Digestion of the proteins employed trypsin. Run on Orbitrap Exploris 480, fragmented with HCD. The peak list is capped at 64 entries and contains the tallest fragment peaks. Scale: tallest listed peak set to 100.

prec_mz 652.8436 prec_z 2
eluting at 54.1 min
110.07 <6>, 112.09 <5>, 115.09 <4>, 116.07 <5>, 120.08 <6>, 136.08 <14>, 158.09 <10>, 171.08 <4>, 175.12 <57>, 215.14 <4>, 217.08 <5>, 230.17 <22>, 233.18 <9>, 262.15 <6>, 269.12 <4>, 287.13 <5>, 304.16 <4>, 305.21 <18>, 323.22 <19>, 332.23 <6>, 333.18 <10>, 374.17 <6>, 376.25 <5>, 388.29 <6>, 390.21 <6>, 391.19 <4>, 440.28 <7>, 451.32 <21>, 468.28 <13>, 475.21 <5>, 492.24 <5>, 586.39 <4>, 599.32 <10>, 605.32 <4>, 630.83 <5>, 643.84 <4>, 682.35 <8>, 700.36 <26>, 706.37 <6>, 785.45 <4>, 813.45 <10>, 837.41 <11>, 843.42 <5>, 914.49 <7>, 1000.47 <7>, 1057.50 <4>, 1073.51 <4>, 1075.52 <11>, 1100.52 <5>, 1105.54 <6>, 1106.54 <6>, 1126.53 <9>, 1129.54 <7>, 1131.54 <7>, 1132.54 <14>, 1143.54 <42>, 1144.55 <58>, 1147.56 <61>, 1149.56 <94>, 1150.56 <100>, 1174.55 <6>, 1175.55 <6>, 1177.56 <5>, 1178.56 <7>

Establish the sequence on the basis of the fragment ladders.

The precursor is at m/z 652.8436, its charge is 2+, and its neutral mass is 1303.673 Da.

The y series goes from the C-terminus, and its starting value is water plus a proton (19.018):
y1 175.12: +156.10 = R
y2 304.16: +129.04 = E
y3 391.19: +87.03 = S
y4 492.24: +101.05 = T
y5 605.32: +113.08 = L/I
y6 706.37: +101.05 = T
y7 837.41: +131.04 = M
Step from the last y ion to MH+: 467.27 = Y with the terminal +304.21

From the N-terminus, the b series, with one proton (1.007) as its origin:
b1 468.28: +467.27 = Y with the terminal +304.21
b2 599.32: +131.04 = M
b3 700.36: +101.04 = T
b4 813.45: +113.09 = L/I
b5 914.49: +101.04 = T
Last b -> MH+ - H2O (whole peptide): 372.18 = unidentified residues

Matched peptide: [TMTpro]-YMTITSER. Calculated mass: 1303.677 Da. Telling L from I takes more than these masses.

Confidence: confident
Assigned peaks:
mz,ion
175.12,y1
304.16,y2
391.19,y3
492.24,y4
605.32,y5
706.37,y6
837.41,y7
468.28,b1
599.32,b2
700.36,b3
813.45,b4
914.49,b5
158.09,y1-NH3
287.13,y2-NH3
374.17,y3-NH3
475.21,y4-NH3
682.35,b3-H2O
440.28,a1
785.45,a4
643.84,parent-H2O²⁺
112.09,imm. R-NH3
136.08,imm. Y
305.21,intact tag